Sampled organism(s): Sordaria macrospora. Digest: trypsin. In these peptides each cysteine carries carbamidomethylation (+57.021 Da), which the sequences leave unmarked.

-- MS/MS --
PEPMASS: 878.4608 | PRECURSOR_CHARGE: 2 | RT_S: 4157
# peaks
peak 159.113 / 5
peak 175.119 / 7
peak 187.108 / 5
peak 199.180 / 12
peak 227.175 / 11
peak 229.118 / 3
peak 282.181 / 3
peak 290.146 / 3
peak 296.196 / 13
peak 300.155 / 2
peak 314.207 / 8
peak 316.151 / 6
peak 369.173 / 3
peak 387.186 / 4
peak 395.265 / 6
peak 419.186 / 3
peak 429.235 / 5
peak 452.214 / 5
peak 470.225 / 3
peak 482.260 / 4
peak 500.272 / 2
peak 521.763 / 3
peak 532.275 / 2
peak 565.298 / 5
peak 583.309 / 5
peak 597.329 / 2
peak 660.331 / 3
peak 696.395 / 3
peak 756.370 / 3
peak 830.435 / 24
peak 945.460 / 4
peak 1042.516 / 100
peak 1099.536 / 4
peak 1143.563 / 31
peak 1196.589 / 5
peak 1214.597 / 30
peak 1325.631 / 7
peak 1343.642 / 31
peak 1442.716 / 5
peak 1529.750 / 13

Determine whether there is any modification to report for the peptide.
No modification to report.

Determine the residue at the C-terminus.
It is arginine (R).

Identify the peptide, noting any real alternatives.
ILSVEATPDGLQLEDR
Certainty: almost certain
Could also be: none

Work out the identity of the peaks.
y1 (175.119), y2 (290.146), y3 (419.186), y4 (532.275), y5 (660.331), y7 (830.435), y8 (945.460), y9 (1042.516), y9(2+) (521.763), y10 (1143.563), y11 (1214.597), y12 (1343.642), y13 (1442.716), y14 (1529.750), b2 (227.175), b3 (314.207), y11-H2O (1196.589), y12-H2O (1325.631), y14-H2O(2+) (756.370), b3-H2O (296.196), b4-H2O (395.265), b7-H2O (696.395), a2 (199.180), internal SV-CO (159.113), internal SV (187.108), internal VE (229.118), internal VEA (300.155), internal SVE (316.151), internal SVEA (387.186), internal LSVE (429.235)